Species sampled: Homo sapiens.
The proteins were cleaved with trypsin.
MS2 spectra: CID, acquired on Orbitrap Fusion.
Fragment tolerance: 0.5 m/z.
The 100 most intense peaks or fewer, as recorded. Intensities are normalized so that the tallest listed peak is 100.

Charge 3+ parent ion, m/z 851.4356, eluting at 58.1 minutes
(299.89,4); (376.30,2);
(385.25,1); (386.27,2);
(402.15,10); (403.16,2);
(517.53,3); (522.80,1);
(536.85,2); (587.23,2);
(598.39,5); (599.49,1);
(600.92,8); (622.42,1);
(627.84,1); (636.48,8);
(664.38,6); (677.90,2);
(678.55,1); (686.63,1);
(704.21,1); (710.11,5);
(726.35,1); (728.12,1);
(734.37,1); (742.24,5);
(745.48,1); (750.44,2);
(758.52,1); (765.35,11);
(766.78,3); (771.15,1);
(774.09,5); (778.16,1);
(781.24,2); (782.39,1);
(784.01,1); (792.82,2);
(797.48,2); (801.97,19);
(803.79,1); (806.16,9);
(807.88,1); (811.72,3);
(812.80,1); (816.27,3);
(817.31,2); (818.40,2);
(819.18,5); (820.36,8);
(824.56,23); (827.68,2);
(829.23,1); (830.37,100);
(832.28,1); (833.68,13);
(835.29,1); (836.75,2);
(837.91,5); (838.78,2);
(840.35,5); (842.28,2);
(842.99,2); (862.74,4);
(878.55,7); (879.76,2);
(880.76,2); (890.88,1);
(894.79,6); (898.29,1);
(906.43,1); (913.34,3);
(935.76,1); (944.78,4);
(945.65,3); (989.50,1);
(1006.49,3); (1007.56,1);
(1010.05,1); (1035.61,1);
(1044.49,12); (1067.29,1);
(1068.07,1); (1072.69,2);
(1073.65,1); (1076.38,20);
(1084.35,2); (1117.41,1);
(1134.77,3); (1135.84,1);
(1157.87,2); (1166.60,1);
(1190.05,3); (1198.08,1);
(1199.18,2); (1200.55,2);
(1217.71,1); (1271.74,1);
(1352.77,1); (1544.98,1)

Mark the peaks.
402.15 [y3 +GK(+42.01)R]; 664.38 [y5 +FD]; 765.35 [y6 +T]; 878.55 [y7 +L]; 1006.49 [y8 +Q]; 1134.77 [y9 +Q]; 598.39 [b3 +(+229.16)-RPD]; 299.89 [b3^2]; 600.92 [b8^2]; 636.48 [b9^2 +A]; 710.11 [b10^2 +M(+15.99)]; 774.09 [b11^2 +Q]; 837.91 [b12^2 +Q]; 894.79 [b13^2 +L]; 1076.38 [b16^2 +TFD]; 1044.49 [a7]; 403.16 [y3 iso1]; 599.49 [b3 iso1]; 1007.56 [y8 iso1]; 1135.84 [y9 iso1]

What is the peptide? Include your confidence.
(+229.16)-RPDFAQQQAM(+15.99)QQLTFDGK(+42.01)R 99%

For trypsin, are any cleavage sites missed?
None present.